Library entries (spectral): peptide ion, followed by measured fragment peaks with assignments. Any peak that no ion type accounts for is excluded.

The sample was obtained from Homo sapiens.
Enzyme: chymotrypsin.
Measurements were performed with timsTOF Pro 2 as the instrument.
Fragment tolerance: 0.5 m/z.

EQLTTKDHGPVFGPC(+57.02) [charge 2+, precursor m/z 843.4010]
985.4=17 <y9>
953.5=19 <b8>
834.4=100 <precursor-H2O^2>
778.9=14 <y14^2>
733.3=27 <y7>
714.9=10 <y13^2>
676.3=10 <y6>
557.3=14 <y10^2>
480.2=49 <y4>
472.3=10 <b4>
333.2=30 <y3>
276.1=17 <y2>
241.1=9 <b2-NH3>
230.1=8 <a2>
Reliability: 99%